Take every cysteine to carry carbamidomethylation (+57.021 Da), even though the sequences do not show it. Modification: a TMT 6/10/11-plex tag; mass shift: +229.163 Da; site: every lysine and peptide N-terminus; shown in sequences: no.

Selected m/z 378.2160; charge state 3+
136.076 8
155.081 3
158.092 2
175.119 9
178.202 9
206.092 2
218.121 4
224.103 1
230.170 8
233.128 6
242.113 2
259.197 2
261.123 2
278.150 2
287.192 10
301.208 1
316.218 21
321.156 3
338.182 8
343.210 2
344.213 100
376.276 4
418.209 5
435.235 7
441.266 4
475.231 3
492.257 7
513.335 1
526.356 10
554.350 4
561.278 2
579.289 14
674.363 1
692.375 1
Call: GGPLSGPYR
Conf.: 99%
Calculated mass: 1131.6239 Da
Error: +2.0 ppm
Intensity explained: 92%
Bond coverage: 8 of 8
From protein: Carbonic anhydrase 3 (Ca3, P16015)
Residues: 81-89
Species: Mus musculus
Precursor neutral mass: 1131.626 Da
Fragment assignments: 136.076 -> immonium Y | 155.081 -> internal GP | 158.092 -> y1-NH3 | 175.119 -> y1 | 218.121 -> y3++ | 224.103 -> internal SGP-H2O | 230.170 -> intact tag | 233.128 -> internal PY-CO | 242.113 -> internal SGP | 259.197 -> a1 | 261.123 -> internal PY | 287.192 -> b1 | 316.218 -> a2 | 321.156 -> y2-NH3 | 338.182 -> y2 | 344.213 -> b2 | 418.209 -> y3-NH3 | 435.235 -> y3 | 441.266 -> b3 | 475.231 -> y4-NH3 | 492.257 -> y4 | 526.356 -> a4 | 554.350 -> b4 | 561.278 -> y5-H2O | 579.289 -> y5 | 674.363 -> y6-H2O | 692.375 -> y6

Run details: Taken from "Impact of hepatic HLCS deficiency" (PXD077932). Origin (species): Mus musculus. Experimental condition: run type: fraction series; material: liver; genotype: Hlcs floxed; time: 24 h fasted; tmt mix: eGFP-injected control and iCre-injected Hlcs liver knockout; fraction: 13. Proteins were digested with trypsin. Instrument and fragmentation method: Orbitrap Fusion Lumos, HCD.